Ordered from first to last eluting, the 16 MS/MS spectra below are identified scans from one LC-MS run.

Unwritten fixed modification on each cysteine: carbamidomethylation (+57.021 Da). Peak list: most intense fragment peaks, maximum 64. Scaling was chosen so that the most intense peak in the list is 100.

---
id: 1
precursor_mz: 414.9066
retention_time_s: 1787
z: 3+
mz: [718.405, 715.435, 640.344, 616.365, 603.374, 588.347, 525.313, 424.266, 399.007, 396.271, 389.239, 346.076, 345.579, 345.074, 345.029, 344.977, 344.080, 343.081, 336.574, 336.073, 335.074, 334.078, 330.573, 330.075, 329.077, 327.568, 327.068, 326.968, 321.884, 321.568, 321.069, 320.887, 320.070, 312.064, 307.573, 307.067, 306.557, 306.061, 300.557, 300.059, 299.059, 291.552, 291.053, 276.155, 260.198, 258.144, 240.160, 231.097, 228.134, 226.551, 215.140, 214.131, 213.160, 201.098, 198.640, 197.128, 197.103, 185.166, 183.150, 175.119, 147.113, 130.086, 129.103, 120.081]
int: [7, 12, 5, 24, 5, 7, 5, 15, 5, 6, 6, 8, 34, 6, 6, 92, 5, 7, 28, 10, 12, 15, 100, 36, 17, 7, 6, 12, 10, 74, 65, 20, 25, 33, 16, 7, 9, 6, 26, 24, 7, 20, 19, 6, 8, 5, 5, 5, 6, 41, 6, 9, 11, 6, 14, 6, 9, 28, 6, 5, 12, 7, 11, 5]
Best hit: GRPITDTEILK (strong)
Matched intensity: 9%
Bond coverage: 6 of 10
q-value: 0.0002
Labelled peaks:
129.103 → y1-H2O
130.086 → y1-NH3
147.113 → y1
197.103 → b2-NH3
214.131 → b2
260.198 → y2
396.271 → a4
424.266 → b4
525.313 → b5
603.374 → y5
640.344 → b6
718.405 → y6

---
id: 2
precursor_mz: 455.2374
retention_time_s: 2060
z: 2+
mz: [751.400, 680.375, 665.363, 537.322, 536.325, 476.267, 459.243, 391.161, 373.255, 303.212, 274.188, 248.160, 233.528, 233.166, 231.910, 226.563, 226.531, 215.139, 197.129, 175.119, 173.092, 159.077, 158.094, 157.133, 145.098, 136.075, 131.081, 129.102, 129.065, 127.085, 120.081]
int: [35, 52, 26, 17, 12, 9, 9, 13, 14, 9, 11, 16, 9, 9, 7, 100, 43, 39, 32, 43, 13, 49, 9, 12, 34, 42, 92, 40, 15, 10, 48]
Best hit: SAAGFDLTK (strong)
Matched intensity: 36%
Bond coverage: 3 of 8
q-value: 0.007
Labelled peaks:
120.081 → immonium F
129.102 → y1-H2O
131.081 → a2
159.077 → b2
248.160 → y2
391.161 → int(AGFD)
459.243 → y4-NH3
476.267 → y4
751.400 → y7

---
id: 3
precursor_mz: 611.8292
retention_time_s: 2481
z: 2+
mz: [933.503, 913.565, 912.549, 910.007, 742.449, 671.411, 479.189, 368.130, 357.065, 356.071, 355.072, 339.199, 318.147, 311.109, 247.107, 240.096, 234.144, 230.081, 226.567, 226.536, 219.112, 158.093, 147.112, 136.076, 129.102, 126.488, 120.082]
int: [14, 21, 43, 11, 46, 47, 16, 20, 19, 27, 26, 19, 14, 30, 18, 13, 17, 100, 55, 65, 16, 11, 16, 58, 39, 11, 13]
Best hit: YM(+15.99)GIAPVAAVSK (very strong)
Matched intensity: 44%
Bond coverage: 6 of 11
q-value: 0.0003
Labelled peaks:
129.102 → y1-H2O
136.076 → immonium Y
147.112 → y1
234.144 → y2
247.107 → b2-CH4SO
311.109 → b2
318.147 → int(M(+15.99)GI)
368.130 → b3
671.411 → y7
742.449 → y8
912.549 → y10

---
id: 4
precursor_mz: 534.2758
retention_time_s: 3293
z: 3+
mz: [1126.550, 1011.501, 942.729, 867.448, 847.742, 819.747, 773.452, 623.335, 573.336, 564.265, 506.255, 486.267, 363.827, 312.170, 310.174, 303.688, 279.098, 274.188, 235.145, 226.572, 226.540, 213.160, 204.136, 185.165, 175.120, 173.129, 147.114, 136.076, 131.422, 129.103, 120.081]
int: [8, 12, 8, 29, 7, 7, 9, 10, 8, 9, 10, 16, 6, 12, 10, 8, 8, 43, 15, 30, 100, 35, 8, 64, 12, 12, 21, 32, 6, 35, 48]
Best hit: IVVYDGSPFHPDVR (very strong)
Matched intensity: 52%
Bond coverage: 7 of 13
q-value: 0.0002
Labelled peaks:
120.081 → immonium F
136.076 → immonium Y
175.120 → y1
185.165 → a2
213.160 → b2
274.188 → y2
279.098 → int(YD)
312.170 → y5 2+
486.267 → y4
506.255 → y9 2+
623.335 → y5
867.448 → y7
1011.501 → y9

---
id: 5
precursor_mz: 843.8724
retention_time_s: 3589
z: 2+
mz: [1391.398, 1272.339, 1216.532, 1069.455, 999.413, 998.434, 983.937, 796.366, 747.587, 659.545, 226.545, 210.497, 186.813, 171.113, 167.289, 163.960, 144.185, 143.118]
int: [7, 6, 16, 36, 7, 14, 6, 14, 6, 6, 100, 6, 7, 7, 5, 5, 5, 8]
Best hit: GLNDAFASDSFSDNAR (strong)
Matched intensity: 37%
Bond coverage: 5 of 15
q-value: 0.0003
Labelled peaks:
143.118 → a2
171.113 → b2
796.366 → y7
998.434 → y9
1069.455 → y10
1216.532 → y11

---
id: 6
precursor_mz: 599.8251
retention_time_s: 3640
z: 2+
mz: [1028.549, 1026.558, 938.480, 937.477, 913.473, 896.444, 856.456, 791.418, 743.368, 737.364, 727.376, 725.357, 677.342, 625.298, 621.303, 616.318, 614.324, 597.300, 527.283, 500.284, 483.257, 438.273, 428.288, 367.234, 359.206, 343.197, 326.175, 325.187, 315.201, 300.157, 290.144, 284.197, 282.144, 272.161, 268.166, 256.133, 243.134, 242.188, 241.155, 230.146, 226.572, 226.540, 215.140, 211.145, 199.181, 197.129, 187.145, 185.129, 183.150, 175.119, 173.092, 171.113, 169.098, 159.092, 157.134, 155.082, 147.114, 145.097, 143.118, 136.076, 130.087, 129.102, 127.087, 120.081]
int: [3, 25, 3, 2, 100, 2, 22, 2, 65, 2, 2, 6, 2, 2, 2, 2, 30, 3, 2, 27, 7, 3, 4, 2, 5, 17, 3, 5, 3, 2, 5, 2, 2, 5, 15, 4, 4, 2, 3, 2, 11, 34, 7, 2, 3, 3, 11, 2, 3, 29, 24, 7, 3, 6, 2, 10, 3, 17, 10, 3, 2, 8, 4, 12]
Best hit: ATLGIENPLDR (very strong)
Matched intensity: 77%
Bond coverage: 8 of 10
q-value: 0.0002
Labelled peaks:
143.118 → int(LG-CO)
145.097 → a2
155.082 → b2-H2O
171.113 → int(LG)
173.092 → b2
175.119 → y1
183.150 → int(PL-CO)
187.145 → int(TL-CO)
197.129 → int(TL-H2O)
211.145 → int(PL)
215.140 → int(TL)
243.134 → int(IE)
268.166 → b3-H2O
272.161 → int(TLG)
282.144 → int(GIE-H2O)
284.197 → int(LGI)
290.144 → y2
300.157 → int(GIE)
315.201 → a4
325.187 → b4-H2O
343.197 → b4
438.273 → b5-H2O
483.257 → y4-NH3
500.284 → y4
597.300 → y5-NH3
614.324 → y5
725.357 → y6-H2O
743.368 → y6
856.456 → y7
896.444 → y8-NH3
913.473 → y8
1026.558 → y9

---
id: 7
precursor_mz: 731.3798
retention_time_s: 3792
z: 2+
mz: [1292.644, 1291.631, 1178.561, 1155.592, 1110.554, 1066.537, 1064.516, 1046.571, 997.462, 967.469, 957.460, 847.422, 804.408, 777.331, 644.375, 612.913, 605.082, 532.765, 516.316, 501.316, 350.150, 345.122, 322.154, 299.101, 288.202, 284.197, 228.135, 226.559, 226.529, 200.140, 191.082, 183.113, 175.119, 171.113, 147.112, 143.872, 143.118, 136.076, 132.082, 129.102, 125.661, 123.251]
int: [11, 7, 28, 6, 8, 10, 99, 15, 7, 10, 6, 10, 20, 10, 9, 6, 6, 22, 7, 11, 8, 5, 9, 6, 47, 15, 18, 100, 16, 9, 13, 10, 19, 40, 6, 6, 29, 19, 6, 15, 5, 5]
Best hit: AVLNPYCQIDIR (very strong)
Matched intensity: 57%
Bond coverage: 9 of 11
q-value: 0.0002
Labelled peaks:
136.076 → immonium Y
143.118 → a2
171.113 → b2
175.119 → y1
200.140 → int(LN-CO)
228.135 → int(LN)
284.197 → b3
288.202 → y2
516.316 → y4
532.765 → y8 2+
644.375 → y5
804.408 → y6
967.469 → y7
1064.516 → y8
1178.561 → y9
1291.631 → y10
1292.644 → y10 isotope

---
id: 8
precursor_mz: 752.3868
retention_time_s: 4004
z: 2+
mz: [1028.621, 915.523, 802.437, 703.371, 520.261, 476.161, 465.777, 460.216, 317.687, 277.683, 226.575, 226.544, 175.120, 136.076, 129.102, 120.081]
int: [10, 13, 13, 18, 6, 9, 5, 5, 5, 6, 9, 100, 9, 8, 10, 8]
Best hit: TGDSDILVATDLAGR (strong)
Matched intensity: 31%
Bond coverage: 5 of 14
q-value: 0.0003
Labelled peaks:
175.120 → y1
476.161 → b5
703.371 → y7
802.437 → y8
915.523 → y9
1028.621 → y10

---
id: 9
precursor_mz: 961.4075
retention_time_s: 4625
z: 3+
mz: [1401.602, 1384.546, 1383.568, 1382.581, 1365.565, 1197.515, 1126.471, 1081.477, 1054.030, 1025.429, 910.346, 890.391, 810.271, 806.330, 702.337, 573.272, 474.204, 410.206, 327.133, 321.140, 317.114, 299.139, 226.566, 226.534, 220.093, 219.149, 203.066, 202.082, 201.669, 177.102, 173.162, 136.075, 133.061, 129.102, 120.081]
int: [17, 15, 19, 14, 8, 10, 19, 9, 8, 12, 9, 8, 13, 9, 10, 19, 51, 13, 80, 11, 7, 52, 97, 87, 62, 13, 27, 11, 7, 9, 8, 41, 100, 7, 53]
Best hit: YYFVYNSDSNEVGFATTSHTYDTSN (strong)
Matched intensity: 67%
Bond coverage: 11 of 24
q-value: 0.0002
Labelled peaks:
120.081 → immonium F
133.061 → y1
136.075 → immonium Y
202.082 → y2-H2O
203.066 → y2-NH3
220.093 → y2
299.139 → a2
321.140 → y3
327.133 → b2
410.206 → int(YFV)
474.204 → b3
573.272 → b4
1025.429 → y9
1126.471 → y10
1197.515 → y11
1382.581 → b11
1383.568 → y13-H2O
1384.546 → y13-NH3
1401.602 → y13

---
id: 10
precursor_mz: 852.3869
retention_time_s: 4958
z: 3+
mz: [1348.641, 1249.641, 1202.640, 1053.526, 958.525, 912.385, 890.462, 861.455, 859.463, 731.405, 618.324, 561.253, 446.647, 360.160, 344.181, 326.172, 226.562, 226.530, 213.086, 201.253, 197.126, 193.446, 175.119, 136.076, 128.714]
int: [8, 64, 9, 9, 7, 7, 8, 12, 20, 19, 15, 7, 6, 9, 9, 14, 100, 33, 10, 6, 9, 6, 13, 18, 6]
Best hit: LYPFDTDENDEEEVQLNESIR (strong)
Matched intensity: 22%
Bond coverage: 5 of 20
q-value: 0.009
Labelled peaks:
136.076 → immonium Y
175.119 → y1
618.324 → y5
731.405 → y6
859.463 → y7
958.525 → y8

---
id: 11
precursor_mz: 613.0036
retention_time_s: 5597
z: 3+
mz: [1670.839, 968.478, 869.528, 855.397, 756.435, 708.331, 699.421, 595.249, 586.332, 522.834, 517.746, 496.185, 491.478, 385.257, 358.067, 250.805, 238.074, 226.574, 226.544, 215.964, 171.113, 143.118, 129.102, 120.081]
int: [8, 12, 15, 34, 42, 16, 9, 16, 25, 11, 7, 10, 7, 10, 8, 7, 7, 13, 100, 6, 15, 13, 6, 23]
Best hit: DDQHVLFILGLSNPIR (very strong)
Matched intensity: 57%
Bond coverage: 9 of 15
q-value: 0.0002
Labelled peaks:
120.081 → immonium F
143.118 → int(LG-CO)
171.113 → int(LG)
385.257 → y3
496.185 → b4
586.332 → y5
595.249 → b5
699.421 → y6
708.331 → b6
756.435 → y7
855.397 → b7
869.528 → y8
968.478 → b8

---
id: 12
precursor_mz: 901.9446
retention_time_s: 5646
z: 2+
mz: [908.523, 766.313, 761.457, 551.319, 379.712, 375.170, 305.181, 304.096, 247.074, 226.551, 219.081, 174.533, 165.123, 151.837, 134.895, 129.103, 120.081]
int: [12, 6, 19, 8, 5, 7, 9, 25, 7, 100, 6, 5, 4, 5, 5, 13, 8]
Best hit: DMGVQNSYFPIFVSAK (strong)
Matched intensity: 44%
Bond coverage: 6 of 15
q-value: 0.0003
Labelled peaks:
120.081 → immonium F
129.103 → y1-H2O
219.081 → a2
247.074 → b2
304.096 → b3
305.181 → y3
551.319 → y5
761.457 → y7
908.523 → y8

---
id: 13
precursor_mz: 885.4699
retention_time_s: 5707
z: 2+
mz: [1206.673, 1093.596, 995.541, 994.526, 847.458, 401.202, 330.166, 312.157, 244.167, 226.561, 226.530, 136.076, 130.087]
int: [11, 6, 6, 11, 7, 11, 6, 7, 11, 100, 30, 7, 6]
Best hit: DTLAYLVFSSGTTGLPK (strong)
Matched intensity: 37%
Bond coverage: 7 of 16
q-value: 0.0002
Labelled peaks:
130.087 → y1-NH3
136.076 → immonium Y
244.167 → y2
312.157 → b3-H2O
330.166 → b3
401.202 → b4
847.458 → y9
994.526 → y10
1093.596 → y11
1206.673 → y12

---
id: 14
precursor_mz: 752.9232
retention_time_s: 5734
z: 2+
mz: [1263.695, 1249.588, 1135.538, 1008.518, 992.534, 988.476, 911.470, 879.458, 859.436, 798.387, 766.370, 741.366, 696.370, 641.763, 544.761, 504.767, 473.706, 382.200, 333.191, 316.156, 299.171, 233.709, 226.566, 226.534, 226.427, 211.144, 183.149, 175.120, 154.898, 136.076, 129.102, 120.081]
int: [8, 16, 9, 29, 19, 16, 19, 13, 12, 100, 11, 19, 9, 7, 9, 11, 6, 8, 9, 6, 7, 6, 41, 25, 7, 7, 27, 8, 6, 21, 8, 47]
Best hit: GAIGTLLISDELFR (strong)
Matched intensity: 21%
Bond coverage: 6 of 13
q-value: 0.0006
Labelled peaks:
120.081 → immonium F
175.120 → y1
299.171 → b4
766.370 → y6
879.458 → y7
992.534 → y8
1263.695 → y11
Probably co-isolated: KYGISFYEFNPLGGGFFTGR (3+), giving b6 696.370, y7 741.366, y8 798.387, b7 859.436, y9 911.470, b8 988.476, b9 1135.538, b10 1249.588

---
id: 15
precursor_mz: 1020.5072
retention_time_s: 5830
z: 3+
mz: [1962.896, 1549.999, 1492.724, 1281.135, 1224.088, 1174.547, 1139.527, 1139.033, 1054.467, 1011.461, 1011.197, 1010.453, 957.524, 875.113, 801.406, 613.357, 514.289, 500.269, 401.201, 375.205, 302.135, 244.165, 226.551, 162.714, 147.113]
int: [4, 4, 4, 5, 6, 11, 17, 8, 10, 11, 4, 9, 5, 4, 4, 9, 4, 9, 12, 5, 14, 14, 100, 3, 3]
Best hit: SDVVVLVAGLSPDWESEGFDRPTLDMPK (strong)
Matched intensity: 47%
Bond coverage: 13 of 27
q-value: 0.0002
Labelled peaks:
147.113 → y1
244.165 → y2
302.135 → b3
375.205 → y3
401.201 → b4
500.269 → b5
613.357 → b6
801.406 → y7
957.524 → y8
1010.453 → y17 2+
1139.033 → y20 2+
1139.527 → y20 2+ isotope
1174.547 → y21 2+
1224.088 → y22 2+
1492.724 → y13

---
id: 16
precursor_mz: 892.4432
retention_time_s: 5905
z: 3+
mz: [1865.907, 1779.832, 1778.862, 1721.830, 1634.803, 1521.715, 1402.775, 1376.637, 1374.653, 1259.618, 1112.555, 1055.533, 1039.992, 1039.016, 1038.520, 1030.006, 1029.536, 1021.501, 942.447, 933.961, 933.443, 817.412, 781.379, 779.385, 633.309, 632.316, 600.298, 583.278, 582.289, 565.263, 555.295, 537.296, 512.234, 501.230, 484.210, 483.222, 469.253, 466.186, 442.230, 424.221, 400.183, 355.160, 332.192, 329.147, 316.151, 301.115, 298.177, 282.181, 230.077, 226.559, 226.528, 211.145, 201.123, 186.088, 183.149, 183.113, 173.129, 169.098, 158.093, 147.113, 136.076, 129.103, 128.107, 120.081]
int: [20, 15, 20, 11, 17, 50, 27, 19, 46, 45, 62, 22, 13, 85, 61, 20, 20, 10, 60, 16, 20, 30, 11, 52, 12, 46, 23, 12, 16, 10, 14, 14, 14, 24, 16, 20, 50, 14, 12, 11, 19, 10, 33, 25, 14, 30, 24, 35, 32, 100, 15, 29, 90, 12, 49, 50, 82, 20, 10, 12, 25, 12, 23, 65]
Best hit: VTVDNAPLSGSLFDFGLYFYHNAK (very strong)
Matched intensity: 77%
Bond coverage: 17 of 23
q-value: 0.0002
Labelled peaks:
120.081 → immonium F
129.103 → y1-H2O
136.076 → immonium Y
147.113 → y1
158.093 → int(NA-CO)
169.098 → int(AP)
173.129 → a2
183.113 → b2-H2O
183.149 → int(PL-CO)
186.088 → int(NA)
201.123 → b2
211.145 → int(PL)
230.077 → int(DN)
282.181 → b3-H2O
298.177 → int(PLS)
301.115 → int(DNA)
316.151 → int(TVD)
329.147 → int(VDN)
332.192 → y3
400.183 → int(VDNA)
424.221 → int(LYF)
442.230 → int(PLSGS)
469.253 → y4
512.234 → b5-NH3
582.289 → b6-H2O
583.278 → b6-NH3
600.298 → b6
632.316 → y5
779.385 → y6
933.443 → y16 2+
942.447 → y7
1030.006 → y18-NH3 2+
1038.520 → y18 2+
1039.016 → y18 2+ isotope
1055.533 → y8
1112.555 → y9
1259.618 → y10
1374.653 → y11
1521.715 → y12
1634.803 → y13
1721.830 → y14
1778.862 → y15
1865.907 → y16

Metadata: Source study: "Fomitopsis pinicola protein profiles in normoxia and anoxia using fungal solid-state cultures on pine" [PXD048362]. Species of origin: Fomitopsis pinicola. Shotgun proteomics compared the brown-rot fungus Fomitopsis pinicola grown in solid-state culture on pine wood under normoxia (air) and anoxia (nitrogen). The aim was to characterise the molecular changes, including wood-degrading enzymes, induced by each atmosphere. Enzyme used for proteolysis: trypsin. For these measurements the instrument was Orbitrap Exploris 480.